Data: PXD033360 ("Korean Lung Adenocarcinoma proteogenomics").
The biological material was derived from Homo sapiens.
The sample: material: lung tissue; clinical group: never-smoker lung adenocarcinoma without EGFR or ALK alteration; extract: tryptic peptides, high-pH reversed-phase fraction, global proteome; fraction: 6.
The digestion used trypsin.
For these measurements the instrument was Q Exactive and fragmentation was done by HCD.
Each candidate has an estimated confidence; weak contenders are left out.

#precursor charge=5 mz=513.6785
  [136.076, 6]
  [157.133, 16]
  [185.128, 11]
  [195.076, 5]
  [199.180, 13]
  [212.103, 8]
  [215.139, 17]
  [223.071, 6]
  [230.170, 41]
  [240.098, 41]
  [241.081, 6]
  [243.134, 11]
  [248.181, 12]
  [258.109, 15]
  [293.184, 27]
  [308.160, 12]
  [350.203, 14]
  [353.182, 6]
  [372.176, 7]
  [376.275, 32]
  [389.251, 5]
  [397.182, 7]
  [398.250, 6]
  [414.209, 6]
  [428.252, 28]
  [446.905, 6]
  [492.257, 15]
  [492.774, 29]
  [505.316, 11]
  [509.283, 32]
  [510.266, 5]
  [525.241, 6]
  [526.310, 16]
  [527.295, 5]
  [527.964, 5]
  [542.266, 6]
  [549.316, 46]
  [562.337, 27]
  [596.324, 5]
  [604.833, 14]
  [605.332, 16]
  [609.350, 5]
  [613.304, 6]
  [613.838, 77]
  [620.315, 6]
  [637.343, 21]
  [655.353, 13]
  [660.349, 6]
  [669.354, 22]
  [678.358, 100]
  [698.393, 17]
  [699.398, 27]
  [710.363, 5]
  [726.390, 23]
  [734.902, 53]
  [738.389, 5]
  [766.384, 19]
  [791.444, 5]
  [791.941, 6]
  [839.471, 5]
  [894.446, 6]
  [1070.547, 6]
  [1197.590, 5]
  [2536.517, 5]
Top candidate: EQLRQEQALLEEIERHGEK(+229.16)
Reliability: 99%
PTMs: a TMT 6/10/11-plex tag on K19 | Molecular formula: C106[13C]4H183N32[15N]O37 | Calculated monoisotopic mass: 2563.3557 Da | Mass error: +0.2 ppm | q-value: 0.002 | Protein match: Plectin (PLEC, Q15149)
Explained peaks: 678.358 y9^2 | 613.838 y8^2 | 734.902 y10^2 | 549.316 y7^2 | 230.170 cleaved tag | 240.098 b2-H2O | 509.283 b4-H2O | 376.275 y1 | 492.774 y6^2 | 428.252 y5^2 | 562.337 y3 | 699.398 y4 | 726.390 y10-NH3^2 | 669.354 y9-H2O^2 | 637.343 y14^3 | 766.384 b6-H2O | 215.139 internal-LE-CO | 157.133 internal-AL-CO | 605.332 b10^2 | 526.310 internal-QLRQ | 258.109 b2 | 604.833 y8-H2O^2 | 350.203 y4^2 | 655.353 b5 | 185.128 internal-AL | 243.134 internal-LE | 505.316 y2 | 372.176 internal-LEE | 894.446 b7-H2O | 398.250 internal-QLR | 241.081 b2-NH3 | 414.209 internal-RQE | 353.182 b3-H2O | 542.266 internal-RQEQ | 791.941 y11^2 iso1 | 527.295 b4 | 596.324 b10-H2O^2 | 527.964 y11^3 | 791.444 y11^2